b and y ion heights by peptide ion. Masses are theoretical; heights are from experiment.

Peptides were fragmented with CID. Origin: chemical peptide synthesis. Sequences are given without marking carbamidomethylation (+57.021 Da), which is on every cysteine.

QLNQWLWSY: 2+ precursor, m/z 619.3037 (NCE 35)
182.081	94	y1
242.150	12	b2
269.113	657	y2
356.193	24	b3
455.193	856	y3
484.251	165	b4
568.277	282	y4
670.331	264	b5
754.356	120	y5
783.415	999	b6
882.414	11	y6
969.494	991	b7
996.457	22	y7
1056.526	260	b8
1109.542	9	y8

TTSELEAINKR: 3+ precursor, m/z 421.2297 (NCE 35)
152.111	1	y2++
175.119	49	y1
203.103	74	b2
209.132	1	y3++
265.674	3	y4++
290.135	1	b3
301.193	58	y5++
303.214	1	y2
365.714	6	y6++
417.257	1	y3
422.256	1	y7++
486.777	29	y8++
530.293	999	y9++
530.341	999	y4
544.285	2	b10++
580.817	59	y10++
601.378	8	y5
661.304	2	b6
730.421	2	y6
732.341	1	b7
843.505	1	y7
845.425	1	b8

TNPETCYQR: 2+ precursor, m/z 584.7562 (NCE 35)
175.119	5	y1
216.098	79	b2
303.178	10	y2
313.151	1	b3
364.163	1	y5++
428.685	1	y6++
442.193	11	b4
466.241	14	y3
477.211	999	y7++
534.232	16	y8++
543.241	9	b5
626.271	26	y4
703.272	4	b6
727.319	46	y5
856.362	9	y6
866.335	5	b7
953.415	374	y7
994.393	9	b8